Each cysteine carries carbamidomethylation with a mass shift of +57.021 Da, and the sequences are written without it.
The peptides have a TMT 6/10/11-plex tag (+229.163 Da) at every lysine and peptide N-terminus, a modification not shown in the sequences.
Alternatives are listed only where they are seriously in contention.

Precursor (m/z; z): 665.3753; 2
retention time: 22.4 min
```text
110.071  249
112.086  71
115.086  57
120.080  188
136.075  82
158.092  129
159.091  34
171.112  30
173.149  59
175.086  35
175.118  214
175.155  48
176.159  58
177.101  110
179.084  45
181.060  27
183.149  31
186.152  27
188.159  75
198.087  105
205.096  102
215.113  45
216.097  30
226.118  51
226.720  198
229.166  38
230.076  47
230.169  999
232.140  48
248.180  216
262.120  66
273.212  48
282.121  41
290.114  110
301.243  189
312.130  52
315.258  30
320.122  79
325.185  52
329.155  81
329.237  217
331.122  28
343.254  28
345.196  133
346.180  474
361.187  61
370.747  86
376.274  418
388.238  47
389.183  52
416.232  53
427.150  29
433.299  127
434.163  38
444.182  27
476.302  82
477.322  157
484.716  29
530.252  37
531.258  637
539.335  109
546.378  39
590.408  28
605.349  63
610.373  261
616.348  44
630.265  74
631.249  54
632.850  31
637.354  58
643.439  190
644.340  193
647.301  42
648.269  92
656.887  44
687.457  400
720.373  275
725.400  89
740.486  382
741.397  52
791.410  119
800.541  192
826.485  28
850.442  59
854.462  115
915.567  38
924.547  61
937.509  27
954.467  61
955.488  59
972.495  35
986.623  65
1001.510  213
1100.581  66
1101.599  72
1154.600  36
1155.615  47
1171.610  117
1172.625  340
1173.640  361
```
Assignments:
mz,ion
376.274,y1
539.335,y2
610.373,y3
725.400,y4
1001.510,y6
329.237,b1
476.302,b2
605.349,b3
720.373,b4
791.410,b5
954.467,b6
301.243,a1
120.080,imm(F)
136.075,imm(Y)
230.169,intact tag
Rank 1: VFEDAYK
Posterior probability: 99%
Mods: only the fixed ones; Mass error: -1.6 ppm; Share of listed intensity explained: 29%; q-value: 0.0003; Order not fixed by the main ion series: none

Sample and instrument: The origin of the sample is Arabidopsis thaliana. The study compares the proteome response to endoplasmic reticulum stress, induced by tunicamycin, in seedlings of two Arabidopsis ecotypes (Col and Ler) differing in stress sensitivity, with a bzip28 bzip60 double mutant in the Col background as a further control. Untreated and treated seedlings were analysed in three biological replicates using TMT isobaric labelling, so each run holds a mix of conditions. The sample: material: whole seedlings. Digested with trypsin. The instrument was Q Exactive, and the fragmentation method was HCD.